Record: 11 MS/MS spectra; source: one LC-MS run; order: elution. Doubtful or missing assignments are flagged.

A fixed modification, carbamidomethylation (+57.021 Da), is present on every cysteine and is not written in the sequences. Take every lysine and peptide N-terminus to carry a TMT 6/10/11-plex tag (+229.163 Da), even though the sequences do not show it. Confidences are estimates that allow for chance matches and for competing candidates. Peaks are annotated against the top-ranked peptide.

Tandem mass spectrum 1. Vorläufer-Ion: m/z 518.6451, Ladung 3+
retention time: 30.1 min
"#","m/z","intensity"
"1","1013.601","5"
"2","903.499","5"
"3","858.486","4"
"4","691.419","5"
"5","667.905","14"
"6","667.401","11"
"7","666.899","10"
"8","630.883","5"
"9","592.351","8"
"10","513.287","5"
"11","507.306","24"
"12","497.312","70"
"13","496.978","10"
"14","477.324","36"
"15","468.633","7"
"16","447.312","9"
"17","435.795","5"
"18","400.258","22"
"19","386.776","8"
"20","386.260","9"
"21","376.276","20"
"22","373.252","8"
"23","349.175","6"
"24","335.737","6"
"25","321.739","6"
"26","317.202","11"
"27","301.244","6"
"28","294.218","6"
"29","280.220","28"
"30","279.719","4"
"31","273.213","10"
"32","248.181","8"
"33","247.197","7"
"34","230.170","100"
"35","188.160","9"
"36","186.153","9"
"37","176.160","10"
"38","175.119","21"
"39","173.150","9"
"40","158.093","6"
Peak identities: 230.170 -> whole tag; 294.218 -> b1 2+; 376.276 -> y1; 477.324 -> y2; 497.312 -> precursor-CH4SO 3+; 592.351 -> y3; 691.419 -> y4; 903.499 -> y6-CH4SO; 1013.601 -> b5-CH4SO
Match: KM(ox)EVDTK 0.90
Molecular formula: C59[13C]12H123N12[15N]3O20S
Share of listed intensity explained: 45%
Bonds covered: 5 of 6
Observed mass: 1552.913 Da
Order not fixed by the main ion series: M2-E3

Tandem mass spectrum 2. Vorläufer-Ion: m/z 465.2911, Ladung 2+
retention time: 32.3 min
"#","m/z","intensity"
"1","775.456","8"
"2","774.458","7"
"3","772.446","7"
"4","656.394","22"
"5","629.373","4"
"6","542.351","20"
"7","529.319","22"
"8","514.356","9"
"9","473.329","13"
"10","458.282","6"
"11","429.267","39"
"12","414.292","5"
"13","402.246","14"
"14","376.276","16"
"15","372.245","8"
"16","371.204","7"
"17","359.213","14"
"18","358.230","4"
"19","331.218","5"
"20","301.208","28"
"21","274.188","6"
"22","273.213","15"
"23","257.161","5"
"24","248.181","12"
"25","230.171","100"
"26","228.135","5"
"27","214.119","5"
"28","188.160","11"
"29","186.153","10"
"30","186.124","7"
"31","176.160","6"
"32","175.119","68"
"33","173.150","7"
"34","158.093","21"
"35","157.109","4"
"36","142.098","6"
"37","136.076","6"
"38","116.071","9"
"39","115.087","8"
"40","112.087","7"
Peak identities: 112.087 -> Imm-R-NH3; 157.109 -> y1-H2O; 158.093 -> y1-NH3; 175.119 -> y1; 186.124 -> internal NV-CO; 214.119 -> internal NV; 228.135 -> internal IN; 230.171 -> whole tag; 257.161 -> y2-NH3; 273.213 -> a1; 274.188 -> y2; 301.208 -> b1; 371.204 -> y3-NH3; 372.245 -> b2; 429.267 -> b3; 514.356 -> a4; 542.351 -> b4; 629.373 -> y6; 656.394 -> b5
Match: AAGINVR 0.85 or another sequence or form 0.15
Molecular formula: C37[13C]4H73N12[15N]O11
Share of listed intensity explained: 66%
Bonds covered: 6 of 6
Observed mass: 928.568 Da
Order not fixed by the main ion series: none

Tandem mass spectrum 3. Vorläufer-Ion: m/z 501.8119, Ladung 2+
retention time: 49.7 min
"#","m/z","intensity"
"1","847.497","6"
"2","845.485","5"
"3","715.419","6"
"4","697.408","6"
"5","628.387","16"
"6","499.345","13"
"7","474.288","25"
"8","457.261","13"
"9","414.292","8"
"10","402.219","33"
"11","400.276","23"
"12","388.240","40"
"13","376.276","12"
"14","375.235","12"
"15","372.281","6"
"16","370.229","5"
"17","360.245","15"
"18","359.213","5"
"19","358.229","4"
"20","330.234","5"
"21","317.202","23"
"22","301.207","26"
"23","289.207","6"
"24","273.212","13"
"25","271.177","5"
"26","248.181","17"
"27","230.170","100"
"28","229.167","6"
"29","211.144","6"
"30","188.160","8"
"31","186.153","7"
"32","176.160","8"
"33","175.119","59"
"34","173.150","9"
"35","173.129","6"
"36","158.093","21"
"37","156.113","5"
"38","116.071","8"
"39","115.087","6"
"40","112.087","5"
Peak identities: 112.087 -> Imm-R-NH3; 158.093 -> y1-NH3; 175.119 -> y1; 230.170 -> whole tag; 271.177 -> y2-NH3; 273.212 -> a1; 301.207 -> b1; 372.281 -> a2; 375.235 -> y3; 400.276 -> b2; 499.345 -> b3; 628.387 -> b4; 697.408 -> b5-H2O; 715.419 -> b5
Match: AVVESIR 0.85 or another sequence or form 0.15
Molecular formula: C41[13C]4H80N11[15N]O13
Share of listed intensity explained: 51%
Bonds covered: 6 of 6
Protein: Tryptophan synthase (EMIHUDRAFT_427526, R1C2B5)
Observed mass: 1001.609 Da
Order not fixed by the main ion series: none

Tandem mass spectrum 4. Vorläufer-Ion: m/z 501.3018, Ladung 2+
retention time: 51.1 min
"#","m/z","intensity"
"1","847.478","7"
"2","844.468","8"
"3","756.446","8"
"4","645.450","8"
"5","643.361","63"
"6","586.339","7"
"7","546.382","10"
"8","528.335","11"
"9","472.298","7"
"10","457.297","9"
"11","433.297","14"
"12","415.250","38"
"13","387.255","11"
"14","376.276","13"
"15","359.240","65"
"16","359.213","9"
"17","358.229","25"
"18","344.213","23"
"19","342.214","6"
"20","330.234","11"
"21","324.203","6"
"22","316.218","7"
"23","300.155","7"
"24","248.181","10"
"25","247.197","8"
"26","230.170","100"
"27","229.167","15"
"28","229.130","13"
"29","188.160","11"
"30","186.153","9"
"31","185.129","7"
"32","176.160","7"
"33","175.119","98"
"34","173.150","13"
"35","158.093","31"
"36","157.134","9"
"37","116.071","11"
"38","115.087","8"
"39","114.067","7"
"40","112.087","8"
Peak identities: 112.087 -> Imm-R-NH3; 157.134 -> internal AI-CO; 158.093 -> y1-NH3; 175.119 -> y1; 185.129 -> internal AI; 229.130 -> y2-NH3; 230.170 -> whole tag; 300.155 -> internal AID; 316.218 -> a1; 342.214 -> y3-NH3; 344.213 -> b1; 359.240 -> y3; 387.255 -> a2; 415.250 -> b2; 528.335 -> b3; 643.361 -> b4; 756.446 -> b5
Match: NAIDLAR 0.75 or another sequence or form 0.25
Observed mass: 1000.589 Da

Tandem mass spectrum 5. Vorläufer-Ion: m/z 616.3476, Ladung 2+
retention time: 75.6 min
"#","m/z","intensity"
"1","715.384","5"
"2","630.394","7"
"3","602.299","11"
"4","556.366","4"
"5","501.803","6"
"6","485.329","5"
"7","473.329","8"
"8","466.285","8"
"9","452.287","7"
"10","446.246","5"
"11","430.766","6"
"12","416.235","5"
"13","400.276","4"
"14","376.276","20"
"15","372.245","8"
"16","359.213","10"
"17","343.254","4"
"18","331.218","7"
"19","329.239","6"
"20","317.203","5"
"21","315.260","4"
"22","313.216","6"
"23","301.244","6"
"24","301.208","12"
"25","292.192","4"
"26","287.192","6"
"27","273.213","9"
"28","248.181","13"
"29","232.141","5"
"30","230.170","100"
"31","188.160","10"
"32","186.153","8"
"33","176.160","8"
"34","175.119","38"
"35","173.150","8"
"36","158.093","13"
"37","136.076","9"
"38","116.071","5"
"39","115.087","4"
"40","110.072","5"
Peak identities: 158.093 -> y1-NH3; 175.119 -> y1; 230.170 -> whole tag; 331.218 -> a1; 359.213 -> b1; 416.235 -> b2; 602.299 -> b4; 630.394 -> y6; 715.384 -> b5
Match: EGADLISAAR 0.80 or another sequence or form 0.20
Observed mass: 1230.681 Da

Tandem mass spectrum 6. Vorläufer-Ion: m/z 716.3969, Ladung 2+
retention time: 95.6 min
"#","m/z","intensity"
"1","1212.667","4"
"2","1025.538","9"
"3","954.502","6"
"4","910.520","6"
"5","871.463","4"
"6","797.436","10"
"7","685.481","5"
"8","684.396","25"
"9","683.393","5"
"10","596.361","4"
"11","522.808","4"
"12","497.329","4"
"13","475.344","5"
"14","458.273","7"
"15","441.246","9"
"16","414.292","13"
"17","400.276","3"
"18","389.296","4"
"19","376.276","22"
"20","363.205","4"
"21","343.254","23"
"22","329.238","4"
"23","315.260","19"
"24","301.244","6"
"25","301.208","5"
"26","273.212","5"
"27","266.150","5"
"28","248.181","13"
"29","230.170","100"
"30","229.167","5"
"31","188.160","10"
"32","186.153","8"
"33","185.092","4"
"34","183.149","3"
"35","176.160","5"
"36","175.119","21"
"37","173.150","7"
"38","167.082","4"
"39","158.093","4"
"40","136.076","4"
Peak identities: 158.093 -> y1-NH3; 175.119 -> y1; 230.170 -> whole tag; 315.260 -> a1; 343.254 -> b1; 414.292 -> b2; 441.246 -> y4-NH3; 458.273 -> y4; 497.329 -> b3-CH4SO; 683.393 -> b5-CH4SO; 684.396 -> precursor-CH4SO 2+; 797.436 -> b6-CH4SO; 871.463 -> y8; 910.520 -> b7-CH4SO; 954.502 -> y9-CH4SO; 1025.538 -> y10-CH4SO
Match: LAM(ox)GENLPSVR 0.90
Molecular formula: C58[13C]4H107N16[15N]O19S
Share of listed intensity explained: 65%
Bonds covered: 5 of 10
Observed mass: 1430.779 Da
Order not fixed by the main ion series: G4-L7, P8-V10

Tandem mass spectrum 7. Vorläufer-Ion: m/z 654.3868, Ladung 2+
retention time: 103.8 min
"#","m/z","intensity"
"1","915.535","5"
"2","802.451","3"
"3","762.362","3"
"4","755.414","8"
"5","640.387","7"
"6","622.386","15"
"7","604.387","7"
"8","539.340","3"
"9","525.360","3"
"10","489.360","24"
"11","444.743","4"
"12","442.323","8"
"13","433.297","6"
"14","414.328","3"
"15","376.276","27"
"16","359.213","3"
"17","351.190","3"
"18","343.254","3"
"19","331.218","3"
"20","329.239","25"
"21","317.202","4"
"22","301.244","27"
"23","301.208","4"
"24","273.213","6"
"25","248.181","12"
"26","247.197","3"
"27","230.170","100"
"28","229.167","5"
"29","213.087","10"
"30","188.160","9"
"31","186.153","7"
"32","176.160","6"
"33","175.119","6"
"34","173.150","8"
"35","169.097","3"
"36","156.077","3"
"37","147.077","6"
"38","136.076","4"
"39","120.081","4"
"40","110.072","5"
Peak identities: 230.170 -> whole tag; 301.244 -> a1; 329.239 -> b1; 376.276 -> y1; 414.328 -> a2; 442.323 -> b2; 489.360 -> y2; 525.360 -> b3-CH4SO; 604.387 -> y3; 622.386 -> precursor-CH4SO 2+; 640.387 -> b4-CH4SO; 755.414 -> b5-CH4SO; 802.451 -> y5-CH4SO; 915.535 -> y6-CH4SO
Match: VLM(ox)DDIK 0.75 or another sequence or form 0.25
Observed mass: 1306.759 Da

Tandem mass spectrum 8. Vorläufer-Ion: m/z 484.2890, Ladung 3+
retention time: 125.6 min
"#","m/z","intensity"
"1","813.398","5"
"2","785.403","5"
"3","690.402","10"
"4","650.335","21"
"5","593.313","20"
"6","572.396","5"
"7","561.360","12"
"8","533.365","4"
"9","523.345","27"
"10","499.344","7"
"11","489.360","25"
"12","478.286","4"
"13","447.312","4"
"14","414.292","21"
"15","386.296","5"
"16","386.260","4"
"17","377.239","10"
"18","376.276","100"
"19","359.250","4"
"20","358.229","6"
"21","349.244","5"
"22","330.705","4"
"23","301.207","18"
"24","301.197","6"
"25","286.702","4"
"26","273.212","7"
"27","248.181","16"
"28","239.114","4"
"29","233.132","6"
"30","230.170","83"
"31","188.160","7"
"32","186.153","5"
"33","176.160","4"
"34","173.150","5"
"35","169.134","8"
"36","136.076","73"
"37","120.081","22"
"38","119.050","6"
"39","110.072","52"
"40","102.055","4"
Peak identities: 102.055 -> Imm-E; 110.072 -> Imm-H; 120.081 -> Imm-F; 230.170 -> whole tag; 239.114 -> internal TH; 273.212 -> a1; 301.207 -> b1; 330.705 -> y3 2+; 359.250 -> y1-NH3; 376.276 -> y1; 386.296 -> a2; 414.292 -> b2; 478.286 -> precursor-H2O 3+; 523.345 -> y2; 533.365 -> a3; 561.360 -> b3; 690.402 -> b4
Match: ALFETHFK 0.95
Molecular formula: C64[13C]8H109N13[15N]2O16
Share of listed intensity explained: 60%
Bonds covered: 7 of 7
Protein: asparagine synthase (glutamine-hydrolyzing) (EHUX00137_LOCUS28452, A0A7S3SXC3)
Observed mass: 1449.845 Da
Order not fixed by the main ion series: none

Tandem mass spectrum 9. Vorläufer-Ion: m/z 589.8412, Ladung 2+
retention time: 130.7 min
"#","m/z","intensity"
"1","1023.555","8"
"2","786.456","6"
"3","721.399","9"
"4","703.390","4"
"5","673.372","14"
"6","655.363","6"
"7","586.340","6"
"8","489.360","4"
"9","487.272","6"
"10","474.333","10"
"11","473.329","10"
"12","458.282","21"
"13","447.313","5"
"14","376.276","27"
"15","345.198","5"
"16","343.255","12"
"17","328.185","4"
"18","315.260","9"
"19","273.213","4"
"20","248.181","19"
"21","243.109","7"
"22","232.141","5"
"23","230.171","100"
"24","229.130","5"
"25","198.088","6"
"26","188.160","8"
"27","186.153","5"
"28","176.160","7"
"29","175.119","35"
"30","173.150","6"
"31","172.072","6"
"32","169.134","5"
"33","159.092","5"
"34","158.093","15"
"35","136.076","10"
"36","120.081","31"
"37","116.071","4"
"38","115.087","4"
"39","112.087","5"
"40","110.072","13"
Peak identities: 112.087 -> Imm-R-NH3; 120.081 -> Imm-F; 158.093 -> y1-NH3; 175.119 -> y1; 229.130 -> y2-NH3; 230.171 -> whole tag; 315.260 -> a1; 343.255 -> b1; 458.282 -> b2; 586.340 -> b3; 655.363 -> b4-H2O; 673.372 -> b4; 703.390 -> y6-H2O; 721.399 -> y6; 786.456 -> b5
Match: LDQSLFAR 0.90
Molecular formula: C50[13C]4H88N13[15N]O15
Share of listed intensity explained: 59%
Bonds covered: 6 of 7
Observed mass: 1177.668 Da
Order not fixed by the main ion series: F6-A7

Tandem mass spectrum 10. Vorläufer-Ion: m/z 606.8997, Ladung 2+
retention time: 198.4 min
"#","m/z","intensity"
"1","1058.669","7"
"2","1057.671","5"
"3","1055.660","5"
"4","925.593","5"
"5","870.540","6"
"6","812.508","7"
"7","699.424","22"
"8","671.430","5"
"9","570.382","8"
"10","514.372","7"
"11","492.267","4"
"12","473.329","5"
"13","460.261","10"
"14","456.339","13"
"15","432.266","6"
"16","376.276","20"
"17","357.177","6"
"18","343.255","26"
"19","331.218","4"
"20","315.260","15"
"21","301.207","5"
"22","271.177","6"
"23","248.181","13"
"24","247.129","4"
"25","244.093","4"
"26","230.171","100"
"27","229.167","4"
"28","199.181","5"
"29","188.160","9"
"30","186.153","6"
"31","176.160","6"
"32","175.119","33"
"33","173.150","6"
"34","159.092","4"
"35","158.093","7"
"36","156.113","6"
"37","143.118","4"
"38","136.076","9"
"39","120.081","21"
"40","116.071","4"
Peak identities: 158.093 -> y1-NH3; 175.119 -> y1; 230.171 -> whole tag; 271.177 -> y2-NH3; 315.260 -> a1; 343.255 -> b1; 357.177 -> internal LNE; 456.339 -> b2; 514.372 -> y4; 570.382 -> b3; 671.430 -> a4; 699.424 -> b4; 812.508 -> b5; 870.540 -> y7; 925.593 -> b6
Match: LLNEILLR 0.95
Molecular formula: C53[13C]4H102N13[15N]O14
Share of listed intensity explained: 60%
Bonds covered: 7 of 7
Observed mass: 1211.785 Da
Order not fixed by the main ion series: none

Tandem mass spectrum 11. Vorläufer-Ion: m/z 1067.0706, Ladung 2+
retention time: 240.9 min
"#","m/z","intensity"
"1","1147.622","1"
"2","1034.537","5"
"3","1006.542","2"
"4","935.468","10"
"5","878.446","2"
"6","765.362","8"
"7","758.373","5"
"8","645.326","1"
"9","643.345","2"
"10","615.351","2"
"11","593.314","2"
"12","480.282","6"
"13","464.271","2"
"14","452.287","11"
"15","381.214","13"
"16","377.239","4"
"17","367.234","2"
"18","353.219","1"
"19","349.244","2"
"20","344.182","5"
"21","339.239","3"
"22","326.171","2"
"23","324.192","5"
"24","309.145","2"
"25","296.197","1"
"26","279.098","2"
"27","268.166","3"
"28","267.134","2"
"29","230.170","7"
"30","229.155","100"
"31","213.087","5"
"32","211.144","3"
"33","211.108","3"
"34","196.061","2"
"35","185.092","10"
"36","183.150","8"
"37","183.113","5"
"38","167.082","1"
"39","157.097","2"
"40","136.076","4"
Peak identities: none
Match: unidentified
Observed mass: 2132.127 Da

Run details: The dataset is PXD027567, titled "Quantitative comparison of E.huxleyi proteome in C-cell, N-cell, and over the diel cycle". The specimen is from Emiliania huxleyi. Digested with trypsin. MS instrument: Q Exactive HF | fragmentation: HCD.